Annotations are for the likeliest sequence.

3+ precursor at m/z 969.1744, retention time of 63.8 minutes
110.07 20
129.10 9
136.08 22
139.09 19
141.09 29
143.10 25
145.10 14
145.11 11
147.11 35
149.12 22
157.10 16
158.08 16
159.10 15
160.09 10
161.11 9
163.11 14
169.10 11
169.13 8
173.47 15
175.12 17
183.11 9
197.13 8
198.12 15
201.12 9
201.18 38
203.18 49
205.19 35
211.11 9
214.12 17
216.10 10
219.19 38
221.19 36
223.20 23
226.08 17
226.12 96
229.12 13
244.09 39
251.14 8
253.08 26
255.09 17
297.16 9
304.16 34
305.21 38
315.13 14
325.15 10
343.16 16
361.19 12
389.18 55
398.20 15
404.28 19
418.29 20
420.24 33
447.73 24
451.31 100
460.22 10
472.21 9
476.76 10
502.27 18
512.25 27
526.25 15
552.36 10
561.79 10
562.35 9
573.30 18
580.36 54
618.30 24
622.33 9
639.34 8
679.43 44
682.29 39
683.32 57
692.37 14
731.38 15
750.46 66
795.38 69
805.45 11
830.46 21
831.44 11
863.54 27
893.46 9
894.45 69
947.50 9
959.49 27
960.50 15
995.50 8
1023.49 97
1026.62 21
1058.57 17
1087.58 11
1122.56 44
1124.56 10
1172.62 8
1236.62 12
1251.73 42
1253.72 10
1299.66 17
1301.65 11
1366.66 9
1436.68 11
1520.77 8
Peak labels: 451.31 = y1, 580.36 = y2, 679.43 = y3, 750.46 = y4, 863.54 = y5, 1026.62 = y6, 1251.73 = y8, 420.24 = b1, 682.29 = b3, 795.38 = b4, 894.45 = b5, 1023.49 = b6, 1122.56 = b7, 1236.62 = b8, 1436.68 = b10, 562.35 = y2-H2O, 618.30 = b3-CH4SO, 731.38 = b4-CH4SO, 830.46 = b5-CH4SO, 959.49 = b6-CH4SO, 1058.57 = b7-CH4SO, 1301.65 = b9-CH4SO, 995.50 = a6, 297.16 = internal APQ, 315.13 = internal NEA, 325.15 = internal EVN-H2O, 343.16 = internal EVN, 389.18 = internal PQY, 573.30 = internal PQYLA, 136.08 = imm. Y
Leading candidate: [+304.2054]-DM[+15.9949]DLVEVNEAFAPQYLAVEK[+304.2054]
Confidence in the match: 0.99
Modifications: an iTRAQ 8-plex tag on the N-terminus, oxidation on M2 and an iTRAQ 8-plex tag on K20; Chemical formula: C116[13C]14H205N29[15N]2O41S; Precursor error: -0.9 ppm; Bond coverage: 15 of 19; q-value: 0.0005; Observed mass: 2904.501 Da

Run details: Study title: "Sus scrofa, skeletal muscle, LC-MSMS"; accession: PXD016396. Origin (species): Sus scrofa domesticus. Conditions of this sample: run type: fraction series; strain: Duroc x Landrace x Large White crossbred; material: longissimus dorsi skeletal muscle; multiplexed diets: control (1.31% lysine), lysine deficiency (0.83% lysine), lysine rescue, pooled reference; fraction: 10. The protease here was trypsin. The fragmentation method was HCD, and the measurements were made on Orbitrap Fusion.